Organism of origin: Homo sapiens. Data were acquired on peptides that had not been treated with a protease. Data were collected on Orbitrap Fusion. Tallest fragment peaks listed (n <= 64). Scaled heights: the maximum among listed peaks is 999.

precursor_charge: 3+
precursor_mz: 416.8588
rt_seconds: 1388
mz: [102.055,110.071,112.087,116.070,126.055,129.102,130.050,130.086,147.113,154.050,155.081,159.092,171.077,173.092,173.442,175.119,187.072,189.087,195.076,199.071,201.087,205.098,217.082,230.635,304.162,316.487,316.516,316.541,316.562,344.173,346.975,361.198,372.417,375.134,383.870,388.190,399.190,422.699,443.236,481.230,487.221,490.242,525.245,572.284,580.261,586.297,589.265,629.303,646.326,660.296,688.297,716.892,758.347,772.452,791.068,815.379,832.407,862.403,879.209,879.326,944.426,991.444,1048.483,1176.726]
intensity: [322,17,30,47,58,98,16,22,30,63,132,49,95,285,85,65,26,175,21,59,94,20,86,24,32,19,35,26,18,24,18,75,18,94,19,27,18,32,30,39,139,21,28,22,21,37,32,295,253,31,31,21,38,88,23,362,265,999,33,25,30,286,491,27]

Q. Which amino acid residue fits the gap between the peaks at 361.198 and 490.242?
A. The spacing comes out at 129.044. That corresponds to glutamate (E), residue mass 129.043.

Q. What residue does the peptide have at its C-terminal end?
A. W, that is, tryptophan.

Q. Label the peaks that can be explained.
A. 102.06 imm(E), 112.09 imm(R-NH3), 159.09 imm(W), 173.09 a2, 201.09 b2, 205.10 y1, 344.17 y2-NH3, 361.20 y2, 481.23 y7^2, 490.24 y3, 580.26 y9-H2O^2, 589.27 y9^2, 815.38 y6-NH3, 832.41 y6, 944.43 y7-NH3, 1048.48 y8

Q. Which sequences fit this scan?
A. AESEGERERW, probability 99%

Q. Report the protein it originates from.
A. Serine/threonine-protein kinase MRCK gamma (CDC42BPG, Q6DT37), residues 1048 to 1057.